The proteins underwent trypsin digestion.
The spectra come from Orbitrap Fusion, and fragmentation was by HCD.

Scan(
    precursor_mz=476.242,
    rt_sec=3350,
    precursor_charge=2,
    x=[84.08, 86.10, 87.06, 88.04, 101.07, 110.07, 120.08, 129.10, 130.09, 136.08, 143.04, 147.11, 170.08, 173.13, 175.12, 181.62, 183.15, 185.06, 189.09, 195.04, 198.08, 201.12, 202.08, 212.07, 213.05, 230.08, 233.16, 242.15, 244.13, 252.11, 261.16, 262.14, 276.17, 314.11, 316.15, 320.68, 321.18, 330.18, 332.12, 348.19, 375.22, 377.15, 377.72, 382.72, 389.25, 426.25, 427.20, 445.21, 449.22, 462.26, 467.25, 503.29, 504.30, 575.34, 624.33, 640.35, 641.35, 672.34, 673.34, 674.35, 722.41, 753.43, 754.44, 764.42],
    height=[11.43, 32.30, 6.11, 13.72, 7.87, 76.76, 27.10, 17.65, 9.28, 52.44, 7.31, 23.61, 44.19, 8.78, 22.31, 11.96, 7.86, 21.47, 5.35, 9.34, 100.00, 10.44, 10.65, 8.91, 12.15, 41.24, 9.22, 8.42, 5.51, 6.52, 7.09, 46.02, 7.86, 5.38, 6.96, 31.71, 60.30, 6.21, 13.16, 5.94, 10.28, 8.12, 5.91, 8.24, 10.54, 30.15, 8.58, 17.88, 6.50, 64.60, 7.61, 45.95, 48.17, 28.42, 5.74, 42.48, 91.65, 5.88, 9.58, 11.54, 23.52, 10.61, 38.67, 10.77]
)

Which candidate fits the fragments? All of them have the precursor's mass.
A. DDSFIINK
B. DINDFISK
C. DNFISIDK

The answer is DNFISIDK, option C. Counting the matched b and y ions gives 2 for A, 1 for B and 8 for C.

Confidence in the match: 99%
Peaks accounted for: 84.08: imm. K-NH3; 86.10: imm. L/I; 87.06: imm. N; 88.04: a1; 120.08: imm. F; 129.10: y1-H2O; 130.09: y1-NH3; 147.11: y1; 202.08: a2; 212.07: b2-H2O; 213.05: b2-NH3; 230.08: b2; 244.13: y2-H2O; 262.14: y2; 316.15: internal SID; 330.18: internal FIS-H2O; 348.19: internal FIS; 375.22: y3; 377.15: b3; 462.26: y4; 575.34: y5; 672.34: b6-H2O; 722.41: y6